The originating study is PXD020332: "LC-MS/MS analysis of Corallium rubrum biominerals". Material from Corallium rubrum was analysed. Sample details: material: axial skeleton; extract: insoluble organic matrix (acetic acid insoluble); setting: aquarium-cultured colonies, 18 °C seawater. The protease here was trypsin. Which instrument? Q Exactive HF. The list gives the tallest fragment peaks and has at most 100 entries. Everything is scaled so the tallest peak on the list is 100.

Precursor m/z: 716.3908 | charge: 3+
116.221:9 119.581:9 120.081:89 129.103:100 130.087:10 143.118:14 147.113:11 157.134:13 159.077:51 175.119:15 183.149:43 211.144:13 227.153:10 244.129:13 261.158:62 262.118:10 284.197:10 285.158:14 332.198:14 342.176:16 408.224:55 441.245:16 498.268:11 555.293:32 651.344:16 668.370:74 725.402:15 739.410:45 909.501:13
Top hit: (+57.02)-VGQGVINPLSSEAVALFFNK (prob. 30%)
Precursor neutral mass: 2146.151 Da
Explained peaks: 147.113 (y1); 261.158 (y2); 408.224 (y3); 555.293 (y4); 668.370 (y5); 739.410 (y6); 909.501 (y8); 342.176 (b3); 498.268 (b5); 725.402 (b7); 130.087 (y1-NH3); 244.129 (y2-NH3); 651.344 (y5-NH3); 129.103 (a1); 183.149 (int PL-CO); 211.144 (int PL); 262.118 (int FN); 284.197 (int VAL); 285.158 (int QGV); 332.198 (int ALF); 120.081 (immonium F)